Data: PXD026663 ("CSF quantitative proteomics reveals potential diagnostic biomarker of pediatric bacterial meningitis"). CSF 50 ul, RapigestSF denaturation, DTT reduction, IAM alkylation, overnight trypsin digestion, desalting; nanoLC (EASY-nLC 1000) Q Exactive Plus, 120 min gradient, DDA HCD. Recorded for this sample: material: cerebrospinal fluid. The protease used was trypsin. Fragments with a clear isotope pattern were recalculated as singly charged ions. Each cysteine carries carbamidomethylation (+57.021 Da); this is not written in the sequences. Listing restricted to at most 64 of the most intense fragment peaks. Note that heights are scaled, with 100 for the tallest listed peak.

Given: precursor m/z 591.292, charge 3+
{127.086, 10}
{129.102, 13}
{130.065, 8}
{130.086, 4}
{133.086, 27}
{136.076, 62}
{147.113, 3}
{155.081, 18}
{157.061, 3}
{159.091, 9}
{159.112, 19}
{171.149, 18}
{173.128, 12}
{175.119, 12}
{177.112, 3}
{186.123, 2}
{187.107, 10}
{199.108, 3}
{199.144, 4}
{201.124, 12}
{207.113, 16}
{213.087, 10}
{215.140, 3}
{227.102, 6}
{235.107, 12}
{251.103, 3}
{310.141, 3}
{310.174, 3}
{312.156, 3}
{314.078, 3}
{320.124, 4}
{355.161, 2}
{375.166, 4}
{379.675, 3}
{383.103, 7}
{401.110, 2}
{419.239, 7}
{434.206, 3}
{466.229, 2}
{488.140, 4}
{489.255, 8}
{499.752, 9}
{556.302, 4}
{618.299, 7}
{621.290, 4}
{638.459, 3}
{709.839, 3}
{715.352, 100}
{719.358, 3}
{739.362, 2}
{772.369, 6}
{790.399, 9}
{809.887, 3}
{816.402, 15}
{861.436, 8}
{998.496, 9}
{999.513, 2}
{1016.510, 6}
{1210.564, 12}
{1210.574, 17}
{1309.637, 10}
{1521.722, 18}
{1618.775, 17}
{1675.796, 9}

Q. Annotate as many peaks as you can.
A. [(175.119, "y1 +R"), (489.255, "y3 +QW"), (618.299, "y4 +E"), (715.352, "y5 +P"), (816.402, "y6 +T"), (1016.510, "y8 +SL"), (235.107, "b2 +YA"), (998.496, "y8-H2O"), (499.752, "y8-H2O 2+"), (556.302, "y9-H2O 2+"), (375.166, "b4-H2O"), (207.113, "a2"), (173.128, "internal-LS-CO"), (199.108, "internal-TP"), (201.124, "internal-LS"), (215.140, "internal-LT"), (227.102, "internal-PE"), (251.103, "internal-SY"), (355.161, "internal-PEQ"), (136.076, "immonium Y"), (159.091, "immonium W")]

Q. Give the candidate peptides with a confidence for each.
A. YAASSYLSLTPEQWR
Assignment confidence: 99%

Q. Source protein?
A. Immunoglobulin lambda-like polypeptide 1 (IGLL1, P15814), residues 173 to 187.

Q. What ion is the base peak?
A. The signal at m/z 715.352 corresponds to y5, namely the last 5 residues (PEQWR), charge 1+.